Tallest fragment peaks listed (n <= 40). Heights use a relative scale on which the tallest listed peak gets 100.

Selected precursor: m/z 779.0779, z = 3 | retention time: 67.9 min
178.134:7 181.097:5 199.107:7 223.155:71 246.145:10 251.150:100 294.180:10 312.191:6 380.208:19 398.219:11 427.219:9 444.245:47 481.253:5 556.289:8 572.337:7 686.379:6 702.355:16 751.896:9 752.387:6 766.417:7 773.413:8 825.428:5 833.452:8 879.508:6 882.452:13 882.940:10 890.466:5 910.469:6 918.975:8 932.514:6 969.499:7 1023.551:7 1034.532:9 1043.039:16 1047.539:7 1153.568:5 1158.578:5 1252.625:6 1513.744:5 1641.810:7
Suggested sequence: HLFTGPILSGHQDVFNKPTLN
ID confidence: almost certain, 99%
Modifications: none | Chemical formula: C107H163N29O30 | Calculated mass: 2334.2121 Da | Matched intensity: 91% | Bonds covered: 14 of 20 | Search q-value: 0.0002 | Source protein: Fumarylacetoacetase (FAH, A5PKH3) | Protein positions: 48-68 | Measured neutral mass: 2334.212 Da | Termini: one end was not made by the enzyme | Residues whose order the peaks leave open: H1-L2, P6-I7, S9-G10, H11-Q12, P18-T19, L20-N21
Annotation:
178.134 7 unassigned
181.097 5 int PT-18
199.107 7 int PT
223.155 71 a2
246.145 10 y2
251.150 100 b2
294.180 10 int PTL-18
312.191 6 int PTL
380.208 19 b3-18
398.219 11 b3
427.219 9 y4-17
444.245 47 y4
481.253 5 b4-18
556.289 8 b5
572.337 7 y5
686.379 6 y6
702.355 16 b13^2
751.896 9 b14^2
752.387 6 unassigned
766.417 7 b7
773.413 8 precursor-17^3
825.428 5 b15^2
833.452 8 y7
879.508 6 b8
882.452 13 b16^2
882.940 10 unassigned
890.466 5 y16^2
910.469 6 y17-17^2
918.975 8 y17^2
932.514 6 y8
969.499 7 y18^2
1023.551 7 b10
1034.532 9 y19-17^2
1043.039 16 y19^2
1047.539 7 y9
1153.568 5 unassigned
1158.578 5 y10-17
1252.625 6 unassigned
1513.744 5 unassigned
1641.810 7 unassigned

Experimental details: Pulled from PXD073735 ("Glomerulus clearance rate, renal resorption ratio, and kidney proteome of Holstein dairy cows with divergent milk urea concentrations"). Material from Bos taurus was analysed. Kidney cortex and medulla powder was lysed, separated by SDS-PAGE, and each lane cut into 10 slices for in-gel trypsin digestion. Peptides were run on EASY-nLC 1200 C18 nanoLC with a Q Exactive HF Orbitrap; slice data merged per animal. Sample conditions: strain: German Holstein; material: kidney cortex and medulla; medium: total mixed ration, 15% crude protein. Proteolytic enzyme: trypsin. Mass spectrometer used: Q Exactive HF.